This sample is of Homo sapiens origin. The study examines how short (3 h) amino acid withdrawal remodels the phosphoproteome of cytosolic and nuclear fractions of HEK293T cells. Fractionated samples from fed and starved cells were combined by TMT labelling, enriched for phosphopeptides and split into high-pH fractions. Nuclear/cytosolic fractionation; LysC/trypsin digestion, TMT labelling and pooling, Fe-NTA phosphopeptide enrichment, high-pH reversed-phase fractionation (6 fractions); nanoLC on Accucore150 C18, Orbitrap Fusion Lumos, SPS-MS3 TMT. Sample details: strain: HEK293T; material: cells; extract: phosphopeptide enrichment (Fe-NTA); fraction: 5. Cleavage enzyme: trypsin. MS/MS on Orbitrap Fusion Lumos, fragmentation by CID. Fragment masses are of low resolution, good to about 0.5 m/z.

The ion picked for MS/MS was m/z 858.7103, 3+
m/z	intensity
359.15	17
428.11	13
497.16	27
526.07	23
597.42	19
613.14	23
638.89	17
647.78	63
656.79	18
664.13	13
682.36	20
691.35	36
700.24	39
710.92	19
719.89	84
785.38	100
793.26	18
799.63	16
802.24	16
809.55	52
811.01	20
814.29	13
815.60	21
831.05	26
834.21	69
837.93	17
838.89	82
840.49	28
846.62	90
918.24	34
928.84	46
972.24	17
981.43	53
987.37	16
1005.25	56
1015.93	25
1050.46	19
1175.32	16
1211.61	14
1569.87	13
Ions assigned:
785.38,b13 2+
719.89,b12-H2O 2+
1005.25,y9
981.43,b17 2+
928.84,b16-H2O 2+
700.24,y6 or b11 2+
691.35,b11-H2O 2+
918.24,y8
1015.93,b18-H2O 2+
526.07,y4
613.14,y5
682.36,y13 2+
793.26,b5
656.79,b10 2+
359.15,y3
1175.32,y11
1211.61,b9
428.11,y4-H3PO4 or b2-NH3
Candidate: (tmt)-SQSFNTDTTTSGISSMSSS(ph)PSR [0.85]; alternatively (tmt)-SQSFNTDTTTSGISSMSSSPS(ph)R [0.05]; alternatively (tmt)-SQSFNTDTTTSGISSMSS(ph)SPSR [0.05]
Same sequence; the site is what is uncertain.
PTMs: a TMT 6/10/11-plex tag on the N-terminus and phosphorylation on S19 | Elemental formula: C97[13C]4H166N28[15N]O45PS | Precursor mass error: -2.5 ppm | Intensity explained: 48% | Backbone bonds with an ion: 9 of 21 | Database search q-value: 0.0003 | Species: Homo sapiens | Neutral mass: 2573.109 Da